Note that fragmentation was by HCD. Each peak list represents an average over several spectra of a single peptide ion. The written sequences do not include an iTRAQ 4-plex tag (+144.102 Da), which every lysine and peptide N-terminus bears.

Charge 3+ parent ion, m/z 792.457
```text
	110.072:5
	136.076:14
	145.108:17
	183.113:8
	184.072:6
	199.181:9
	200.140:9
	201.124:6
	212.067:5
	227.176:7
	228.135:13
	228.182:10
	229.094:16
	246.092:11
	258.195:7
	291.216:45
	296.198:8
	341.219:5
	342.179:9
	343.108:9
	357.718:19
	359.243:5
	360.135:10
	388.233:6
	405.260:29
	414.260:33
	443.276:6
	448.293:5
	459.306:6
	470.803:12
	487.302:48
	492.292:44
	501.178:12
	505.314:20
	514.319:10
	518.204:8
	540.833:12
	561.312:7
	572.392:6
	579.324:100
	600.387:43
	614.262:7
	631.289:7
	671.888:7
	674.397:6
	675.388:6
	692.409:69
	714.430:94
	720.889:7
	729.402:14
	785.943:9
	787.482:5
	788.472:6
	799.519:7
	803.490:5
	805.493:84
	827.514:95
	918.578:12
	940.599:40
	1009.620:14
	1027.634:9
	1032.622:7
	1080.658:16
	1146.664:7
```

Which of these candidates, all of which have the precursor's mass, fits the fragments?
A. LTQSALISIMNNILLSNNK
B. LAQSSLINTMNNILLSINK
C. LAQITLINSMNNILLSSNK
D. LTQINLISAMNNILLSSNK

Answer: D

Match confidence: 99%
Fragment ions:
  145.108 whole tag
  183.113 internal IS-H2O
  199.181 internal LI-CO
  200.140 internal IN-CO
  201.124 internal IS
  227.176 internal LI
  228.135 internal IN
  229.094 internal NN
  246.092 internal MN
  258.195 b1
  291.216 y1
  341.219 internal INL
  342.179 internal NNI
  359.243 b2
  360.135 internal MNN
  388.233 y2-NH3
  405.260 y2
  459.306 a3
  487.302 b3
  492.292 y3
  561.312 y4-H2O
  572.392 a4
  579.324 y4
  600.387 b4
  674.397 y5-H2O
  675.388 y5-NH3
  692.409 y5
  714.430 b5
  787.482 y6-H2O
  788.472 y6-NH3
  799.519 a6
  805.493 y6
  827.514 b6
  918.578 y7
  940.599 b7
  1009.620 b8-H2O
  1027.634 b8
  1032.622 y8
  1080.658 b9-H2O
  1146.664 y9